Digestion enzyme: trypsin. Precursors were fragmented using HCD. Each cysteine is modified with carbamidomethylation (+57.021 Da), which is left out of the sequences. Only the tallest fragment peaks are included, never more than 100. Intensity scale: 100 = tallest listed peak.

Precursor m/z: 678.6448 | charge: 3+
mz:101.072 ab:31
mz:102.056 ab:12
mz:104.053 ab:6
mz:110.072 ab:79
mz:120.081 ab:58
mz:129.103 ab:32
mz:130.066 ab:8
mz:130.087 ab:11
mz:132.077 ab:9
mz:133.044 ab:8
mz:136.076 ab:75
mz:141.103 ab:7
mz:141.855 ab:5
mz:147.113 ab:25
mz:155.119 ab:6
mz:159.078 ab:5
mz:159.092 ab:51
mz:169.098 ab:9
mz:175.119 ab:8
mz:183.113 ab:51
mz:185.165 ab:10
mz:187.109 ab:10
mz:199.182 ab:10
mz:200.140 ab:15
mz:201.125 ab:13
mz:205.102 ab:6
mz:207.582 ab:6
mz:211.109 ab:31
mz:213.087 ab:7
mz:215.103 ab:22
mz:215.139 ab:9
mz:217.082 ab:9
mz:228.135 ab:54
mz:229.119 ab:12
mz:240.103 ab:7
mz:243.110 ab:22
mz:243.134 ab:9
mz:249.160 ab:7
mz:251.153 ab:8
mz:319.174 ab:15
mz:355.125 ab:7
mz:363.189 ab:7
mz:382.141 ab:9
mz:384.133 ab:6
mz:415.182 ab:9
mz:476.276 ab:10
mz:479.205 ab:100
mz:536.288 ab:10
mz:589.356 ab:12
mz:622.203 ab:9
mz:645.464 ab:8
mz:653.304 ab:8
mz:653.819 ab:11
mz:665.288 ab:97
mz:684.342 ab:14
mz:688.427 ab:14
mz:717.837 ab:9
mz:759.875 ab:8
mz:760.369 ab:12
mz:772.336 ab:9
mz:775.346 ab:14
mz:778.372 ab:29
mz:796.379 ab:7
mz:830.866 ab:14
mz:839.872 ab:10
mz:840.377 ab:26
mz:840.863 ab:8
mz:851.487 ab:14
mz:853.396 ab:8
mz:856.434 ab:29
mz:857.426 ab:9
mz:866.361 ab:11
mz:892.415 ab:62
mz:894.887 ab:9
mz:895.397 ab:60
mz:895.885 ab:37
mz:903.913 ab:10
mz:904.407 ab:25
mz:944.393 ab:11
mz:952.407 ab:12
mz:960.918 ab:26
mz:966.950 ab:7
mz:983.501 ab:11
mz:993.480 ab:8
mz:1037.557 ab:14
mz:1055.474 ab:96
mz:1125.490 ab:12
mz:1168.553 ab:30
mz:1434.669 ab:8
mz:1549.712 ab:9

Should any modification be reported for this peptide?
Reportable modification: yes; deamidation on N5.

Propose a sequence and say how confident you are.
LNQEN(+0.98)EHIYNLWCSGR
Confidence in the match: confident
Lower-ranked matches: none

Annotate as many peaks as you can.
479.205	y4
665.288	y5
1055.474	y8
110.072	immonium H
136.076	immonium Y
892.415	y7
895.397	y14-NH3²⁺
228.135	b2
159.092	immonium W
101.072	immonium Q
211.109	b2-NH3
1168.553	y9
778.372	y6
960.918	y15²⁺
243.110	NQ internal
319.174	y3
200.140	a2
830.866	y13-H2O²⁺
775.346	y12²⁺
760.369	y6-H2O
1125.490	b9-NH3
102.056	immonium E
952.407	y15-NH3²⁺
866.361	b7
839.872	y13²⁺
903.913	y14²⁺
894.887	y14-H2O²⁺
1549.712	y12
717.837	y11²⁺
653.304	y10²⁺
1434.669	y11
175.119	y1
251.153	HI internal
133.044	immonium C(cam)
240.103	y4²⁺

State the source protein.
PAT complex subunit CCDC47 (CCDC47, Q96A33), residues 197 to 212.